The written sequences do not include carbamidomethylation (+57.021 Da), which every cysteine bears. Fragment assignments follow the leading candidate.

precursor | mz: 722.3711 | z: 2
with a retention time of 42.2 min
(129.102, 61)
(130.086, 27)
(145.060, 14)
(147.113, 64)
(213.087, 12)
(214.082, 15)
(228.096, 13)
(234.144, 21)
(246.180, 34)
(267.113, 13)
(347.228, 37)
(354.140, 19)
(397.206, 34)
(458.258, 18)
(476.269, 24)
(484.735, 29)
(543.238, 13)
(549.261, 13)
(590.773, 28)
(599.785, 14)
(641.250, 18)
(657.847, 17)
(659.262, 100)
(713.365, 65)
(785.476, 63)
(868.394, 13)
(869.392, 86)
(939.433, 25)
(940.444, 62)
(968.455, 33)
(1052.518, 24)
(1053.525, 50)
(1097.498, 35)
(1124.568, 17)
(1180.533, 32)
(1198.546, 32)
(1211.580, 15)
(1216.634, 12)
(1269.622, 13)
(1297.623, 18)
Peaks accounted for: 147.113 (y1); 246.180 (y2); 347.228 (y3); 476.269 (y4); 785.476 (y7); 657.847 (y11++); 659.262 (b5); 869.392 (b7); 968.455 (b8); 484.735 (b8++); 1097.498 (b9); 549.261 (b9++); 1198.546 (b10); 599.785 (b10++); 1297.623 (b11); 129.102 (y1-H2O); 130.086 (y1-NH3); 458.258 (y4-H2O); 641.250 (b5-H2O); 1180.533 (b10-H2O); 590.773 (b10-H2O++); 1269.622 (a11); 713.365 (precursor-H2O++); 213.087 (int DP)
Suggested sequence: EREEDPIVETVK - secure
Modified residues: none; Elemental formula: C61H102N16O24; Monoisotopic mass: 1442.7253 Da; Mass error: +1.6 ppm; Explained intensity: 71%; Organism: Marchantia polymorpha; Order taken from the database: R2-D5, P6-I7

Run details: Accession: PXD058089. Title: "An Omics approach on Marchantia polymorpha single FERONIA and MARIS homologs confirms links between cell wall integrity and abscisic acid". Sample source (organism): Marchantia polymorpha. Experimental condition: run type: fraction series; material: thallus with rhizoids; pooled conditions: Tak-1, Tak-2, Mpfer-1, Mpmri-1; extract: strong cation exchange fractionation; fraction: SCX fraction 6. Enzymatic digestion was performed using trypsin. Acquired on Q Exactive Plus with HCD.